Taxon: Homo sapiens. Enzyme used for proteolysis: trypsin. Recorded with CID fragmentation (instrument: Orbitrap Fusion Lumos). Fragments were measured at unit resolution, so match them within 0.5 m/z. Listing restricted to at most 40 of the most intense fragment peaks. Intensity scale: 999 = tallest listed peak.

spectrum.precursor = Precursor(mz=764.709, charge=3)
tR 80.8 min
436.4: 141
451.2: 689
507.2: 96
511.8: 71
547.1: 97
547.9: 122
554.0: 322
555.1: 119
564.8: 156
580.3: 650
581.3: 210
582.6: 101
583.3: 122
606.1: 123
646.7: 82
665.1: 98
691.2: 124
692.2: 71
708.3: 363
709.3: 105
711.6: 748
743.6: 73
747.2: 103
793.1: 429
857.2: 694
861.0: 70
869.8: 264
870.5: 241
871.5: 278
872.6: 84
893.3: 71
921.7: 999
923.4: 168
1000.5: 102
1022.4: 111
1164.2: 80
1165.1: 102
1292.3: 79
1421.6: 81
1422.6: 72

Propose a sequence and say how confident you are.
DHAMVPLEEAAQEYQEK(tmtpro)
Confidence: 99%

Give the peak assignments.
436.4 -> y4++, 451.2 -> y1+, 511.8 -> b9++, 547.1 -> b10++, 554.0 -> b5+, 555.1 -> b5+ isotope, 564.8 -> y6++, 580.3 -> y2+, 581.3 -> y2+ isotope, 583.3 -> b11++, 646.7 -> b12++, 691.2 -> y9-H2O++ or y3-NH3+, 708.3 -> y3+, 709.3 -> y3+ isotope, 711.6 -> b13++, 793.1 -> b14++, 857.2 -> b15++, 861.0 -> y12-H2O++, 869.8 -> y12++, 871.5 -> y4+, 872.6 -> y4+ isotope, 893.3 -> b8+, 921.7 -> b16++, 1000.5 -> y5+, 1022.4 -> b9+, 1421.6 -> b13+, 1422.6 -> b13+ isotope